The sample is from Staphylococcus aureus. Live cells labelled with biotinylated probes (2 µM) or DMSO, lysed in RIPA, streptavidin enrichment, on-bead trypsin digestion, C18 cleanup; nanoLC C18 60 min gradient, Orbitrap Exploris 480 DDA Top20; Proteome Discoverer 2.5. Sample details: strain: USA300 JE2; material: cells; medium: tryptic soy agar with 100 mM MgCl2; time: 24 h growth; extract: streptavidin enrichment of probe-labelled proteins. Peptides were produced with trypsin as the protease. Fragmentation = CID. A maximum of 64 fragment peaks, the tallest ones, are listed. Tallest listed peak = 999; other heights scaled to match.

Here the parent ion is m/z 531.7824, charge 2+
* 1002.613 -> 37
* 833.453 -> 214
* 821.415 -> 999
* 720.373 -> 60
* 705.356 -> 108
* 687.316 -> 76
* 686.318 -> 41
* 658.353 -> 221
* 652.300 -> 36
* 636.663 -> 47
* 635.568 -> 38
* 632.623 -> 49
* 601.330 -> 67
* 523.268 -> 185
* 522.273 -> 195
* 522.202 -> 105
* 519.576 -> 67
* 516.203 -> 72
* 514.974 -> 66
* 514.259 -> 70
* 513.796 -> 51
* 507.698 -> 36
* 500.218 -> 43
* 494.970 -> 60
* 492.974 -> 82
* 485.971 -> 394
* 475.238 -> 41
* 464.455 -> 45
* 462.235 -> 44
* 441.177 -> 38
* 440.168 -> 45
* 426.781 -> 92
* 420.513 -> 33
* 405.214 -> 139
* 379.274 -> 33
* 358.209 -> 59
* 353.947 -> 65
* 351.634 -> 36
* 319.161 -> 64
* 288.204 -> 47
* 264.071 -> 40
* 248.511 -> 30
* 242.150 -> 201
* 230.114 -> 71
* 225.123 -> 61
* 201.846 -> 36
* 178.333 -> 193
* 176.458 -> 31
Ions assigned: 230.114 [y2]; 358.209 [y3]; 601.330 [y6]; 658.353 [y7]; 821.415 [y8]; 475.238 [y9^2+]; 242.150 [b2]; 405.214 [b3]; 462.235 [b4]; 705.356 [b7]; 833.453 [b8]; 225.123 [b2-NH3]; 523.268 [parent-NH3^2+]
Sequence: IQYGGSVKPN
Estimated confidence: confident, 99%
Modifications: none | Explained intensity: 50% | Cleavages seen: 6 of 9 | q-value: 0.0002 | Observed mass: 1061.550 Da | Peptide ends: one end was not made by the enzyme